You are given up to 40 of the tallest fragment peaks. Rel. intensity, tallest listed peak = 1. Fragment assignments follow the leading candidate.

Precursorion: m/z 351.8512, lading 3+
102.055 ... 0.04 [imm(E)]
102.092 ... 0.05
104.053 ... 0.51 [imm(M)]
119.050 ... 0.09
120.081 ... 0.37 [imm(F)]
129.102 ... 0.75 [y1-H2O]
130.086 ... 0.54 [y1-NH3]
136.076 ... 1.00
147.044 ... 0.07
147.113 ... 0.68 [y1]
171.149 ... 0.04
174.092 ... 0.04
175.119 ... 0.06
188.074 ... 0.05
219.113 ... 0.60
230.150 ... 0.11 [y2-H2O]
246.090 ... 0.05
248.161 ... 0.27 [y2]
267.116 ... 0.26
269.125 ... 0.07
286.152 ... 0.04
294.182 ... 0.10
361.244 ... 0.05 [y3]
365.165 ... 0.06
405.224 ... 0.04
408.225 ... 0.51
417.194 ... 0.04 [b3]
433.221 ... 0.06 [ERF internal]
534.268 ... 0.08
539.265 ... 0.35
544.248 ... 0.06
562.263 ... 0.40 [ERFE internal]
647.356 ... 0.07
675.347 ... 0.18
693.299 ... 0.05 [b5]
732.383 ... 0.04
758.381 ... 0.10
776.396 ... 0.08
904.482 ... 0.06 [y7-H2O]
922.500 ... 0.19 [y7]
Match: MERFEITK 99%
Mods: none
Molecular formula: C46H76N12O14S
Cleavages seen: 5 of 7
From protein: Molybdopterin synthase catalytic subunit (moaE, O31705)
Protein positions: 1-8
Protein's organism: Bacillus subtilis

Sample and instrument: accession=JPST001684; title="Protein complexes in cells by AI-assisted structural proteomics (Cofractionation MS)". This one is from Bacillus subtilis subsp. subtilis str. 168. Sample details: strain: 168. Proteins were proteolysed with trypsin. MS used: Q Exactive.